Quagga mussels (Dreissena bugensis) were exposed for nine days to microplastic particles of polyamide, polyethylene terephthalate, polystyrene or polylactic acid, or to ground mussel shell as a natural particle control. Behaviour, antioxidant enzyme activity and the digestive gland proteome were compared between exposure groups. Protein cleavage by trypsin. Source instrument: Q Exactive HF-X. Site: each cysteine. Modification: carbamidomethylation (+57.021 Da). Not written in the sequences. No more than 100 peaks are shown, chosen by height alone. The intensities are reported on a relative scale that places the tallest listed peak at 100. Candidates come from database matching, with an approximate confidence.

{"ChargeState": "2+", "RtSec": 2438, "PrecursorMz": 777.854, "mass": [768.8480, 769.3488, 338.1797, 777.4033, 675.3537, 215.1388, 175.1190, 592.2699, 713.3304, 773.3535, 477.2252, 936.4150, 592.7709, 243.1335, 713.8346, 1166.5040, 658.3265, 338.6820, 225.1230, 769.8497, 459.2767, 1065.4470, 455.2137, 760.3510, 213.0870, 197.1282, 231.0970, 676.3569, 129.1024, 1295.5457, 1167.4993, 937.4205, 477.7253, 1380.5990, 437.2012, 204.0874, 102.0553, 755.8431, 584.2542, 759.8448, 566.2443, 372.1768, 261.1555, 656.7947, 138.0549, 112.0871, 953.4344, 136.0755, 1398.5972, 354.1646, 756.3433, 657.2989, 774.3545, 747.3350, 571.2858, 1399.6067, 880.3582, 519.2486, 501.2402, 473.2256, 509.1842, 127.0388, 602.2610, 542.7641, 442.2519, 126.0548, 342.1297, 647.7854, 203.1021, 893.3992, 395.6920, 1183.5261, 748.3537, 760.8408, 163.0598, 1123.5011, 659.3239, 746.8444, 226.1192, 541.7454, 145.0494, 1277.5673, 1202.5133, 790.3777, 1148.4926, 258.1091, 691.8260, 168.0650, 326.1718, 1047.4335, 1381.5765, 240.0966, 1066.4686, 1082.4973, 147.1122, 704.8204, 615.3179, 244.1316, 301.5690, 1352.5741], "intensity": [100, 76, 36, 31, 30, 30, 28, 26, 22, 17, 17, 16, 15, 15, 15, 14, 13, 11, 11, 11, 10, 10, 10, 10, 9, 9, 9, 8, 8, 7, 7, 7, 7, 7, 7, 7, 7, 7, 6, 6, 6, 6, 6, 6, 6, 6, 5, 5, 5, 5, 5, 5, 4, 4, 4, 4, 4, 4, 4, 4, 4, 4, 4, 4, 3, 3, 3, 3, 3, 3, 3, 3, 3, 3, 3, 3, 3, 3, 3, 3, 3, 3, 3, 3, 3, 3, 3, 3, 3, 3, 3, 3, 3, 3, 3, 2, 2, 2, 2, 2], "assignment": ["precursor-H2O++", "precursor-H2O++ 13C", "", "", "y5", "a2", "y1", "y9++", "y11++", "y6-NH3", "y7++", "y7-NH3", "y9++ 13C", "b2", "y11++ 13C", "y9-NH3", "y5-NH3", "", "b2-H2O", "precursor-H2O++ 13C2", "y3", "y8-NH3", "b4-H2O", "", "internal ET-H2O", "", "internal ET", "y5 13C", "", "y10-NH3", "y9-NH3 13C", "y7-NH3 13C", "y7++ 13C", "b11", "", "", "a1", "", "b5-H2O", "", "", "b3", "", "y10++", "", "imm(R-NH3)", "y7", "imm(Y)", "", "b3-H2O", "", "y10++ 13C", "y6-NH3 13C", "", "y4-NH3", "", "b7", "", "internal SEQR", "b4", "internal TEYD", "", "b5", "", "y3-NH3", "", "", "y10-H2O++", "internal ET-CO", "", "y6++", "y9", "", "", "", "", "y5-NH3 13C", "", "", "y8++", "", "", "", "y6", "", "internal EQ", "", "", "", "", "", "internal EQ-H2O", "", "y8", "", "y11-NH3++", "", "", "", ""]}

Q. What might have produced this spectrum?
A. ELETEYDSEQRR
Assignment confidence: 99%

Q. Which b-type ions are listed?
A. b2, b3, b4, b5, b7 and b11.

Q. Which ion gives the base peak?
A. The identity of the m/z 768.8480 peak is precursor-H2O++: the whole peptide after loss of water.

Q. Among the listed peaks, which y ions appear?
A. y1, y3, y5, y6, y7, y8, y9, y10 and y11.